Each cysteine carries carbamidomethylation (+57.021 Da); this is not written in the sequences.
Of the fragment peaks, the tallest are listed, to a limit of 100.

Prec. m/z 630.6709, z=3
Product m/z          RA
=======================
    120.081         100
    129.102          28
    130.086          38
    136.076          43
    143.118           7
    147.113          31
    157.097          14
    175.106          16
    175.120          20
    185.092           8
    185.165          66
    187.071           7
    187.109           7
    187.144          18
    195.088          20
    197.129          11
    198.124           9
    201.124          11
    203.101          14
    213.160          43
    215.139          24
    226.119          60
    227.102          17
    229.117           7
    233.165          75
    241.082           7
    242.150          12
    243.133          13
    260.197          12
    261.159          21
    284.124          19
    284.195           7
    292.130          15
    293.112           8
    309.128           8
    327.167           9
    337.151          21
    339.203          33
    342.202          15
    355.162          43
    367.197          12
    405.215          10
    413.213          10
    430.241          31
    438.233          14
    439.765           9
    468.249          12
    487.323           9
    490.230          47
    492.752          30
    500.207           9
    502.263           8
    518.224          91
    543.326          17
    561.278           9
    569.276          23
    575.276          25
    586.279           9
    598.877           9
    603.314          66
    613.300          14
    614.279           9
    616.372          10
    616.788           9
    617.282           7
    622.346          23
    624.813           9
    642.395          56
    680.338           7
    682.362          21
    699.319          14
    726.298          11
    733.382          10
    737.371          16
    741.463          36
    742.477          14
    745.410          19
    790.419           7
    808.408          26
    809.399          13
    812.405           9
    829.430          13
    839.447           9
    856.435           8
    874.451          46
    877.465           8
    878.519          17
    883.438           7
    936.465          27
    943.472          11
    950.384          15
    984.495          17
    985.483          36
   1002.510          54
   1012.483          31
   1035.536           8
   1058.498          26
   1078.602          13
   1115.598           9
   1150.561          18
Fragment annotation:
175.120 → y1 +R
430.241 → y4 +PGT
543.326 → y5 +I
642.395 → y6 +V
741.463 → y7 +V
878.519 → y8 +H
439.765 → y8(2+)
1078.602 → y10 +AE
195.088 → b2 +HG
309.128 → b3 +N
699.319 → b7
812.405 → b8 +I
883.438 → b9 +A
1012.483 → b10 +E
575.276 → b11(2+) +H
624.813 → b12(2+) +V
413.213 → y4-NH3
839.447 → y16-H2O(2+)
984.495 → a10
242.150 → internal-GIA
292.130 → internal-SFG
405.215 → internal-SFGI
120.081 → imm(F)
Peptide: HGNVSFGIAEHVVIPGTR (0.99)
Molecular formula: C84H132N26O24
Monoisotopic mass: 1888.9908 Da
Precursor mass error: +0.0 ppm
Explained intensity: 24%
Backbone bonds with an ion: 11 of 17
Neutral mass: 1888.991 Da
Order taken from the database: H1-G2, V4-G7, P15-T17

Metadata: Protein digestion was performed with trypsin. Acquired on Orbitrap Exploris 480 with HCD.